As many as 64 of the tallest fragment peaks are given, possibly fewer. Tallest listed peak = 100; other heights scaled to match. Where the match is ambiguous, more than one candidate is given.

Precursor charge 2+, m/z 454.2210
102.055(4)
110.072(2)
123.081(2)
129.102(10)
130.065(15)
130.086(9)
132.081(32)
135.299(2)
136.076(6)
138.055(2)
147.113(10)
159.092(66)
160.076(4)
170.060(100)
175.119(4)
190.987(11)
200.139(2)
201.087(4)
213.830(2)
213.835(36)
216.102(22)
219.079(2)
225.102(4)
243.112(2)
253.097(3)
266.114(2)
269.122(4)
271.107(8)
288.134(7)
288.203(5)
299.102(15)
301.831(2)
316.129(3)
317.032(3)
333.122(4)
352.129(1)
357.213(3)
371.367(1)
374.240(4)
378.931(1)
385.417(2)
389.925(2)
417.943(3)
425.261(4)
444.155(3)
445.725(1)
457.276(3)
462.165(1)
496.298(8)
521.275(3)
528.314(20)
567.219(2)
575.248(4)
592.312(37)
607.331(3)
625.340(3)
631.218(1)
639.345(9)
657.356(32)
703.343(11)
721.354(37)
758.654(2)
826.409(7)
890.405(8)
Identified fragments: 102.055 Imm-E, 129.102 y1-H2O, 130.086 y1-NH3, 147.113 y1, 159.092 Imm-W, 288.134 a2, 316.129 b2, 333.122 AM(ox)N internal, 357.213 y3-NH3, 374.240 y3, 457.276 y4-CH4SO, 462.165 EAM(ox)N internal, 521.275 y4, 528.314 y5-CH4SO, 592.312 y5, 631.218 b5-NH3, 657.356 y6-CH4SO, 703.343 y6-H2O, 721.354 y6
Peptide call: WEAM(ox)NIK (almost certain, 99%)
Mods: oxidation on M4; Explained intensity: 42%; Backbone bonds with an ion: 5 of 6; Protein: Small ribosomal subunit protein uS13 (rpsM, P73299); Location: 73-79; Protein's organism: Synechocystis sp.; Order taken from the database: N5-I6

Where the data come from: organism=Synechocystis sp. PCC 6803. Sample details: strain: PCC 6803 wild type; material: cells; genotype: wild type carrying rhamnose-inducible FLAG-tagged protein plasmid; medium: CD medium, high-density cultivation; time: 24 h after rhamnose induction; extract: anti-FLAG co-immunoprecipitation eluate. Proteins were subjected to digestion with trypsin. The instrument was Q Exactive HF. Multiply charged fragments may be listed at their singly charged m/z, since the data were charge-deconvoluted.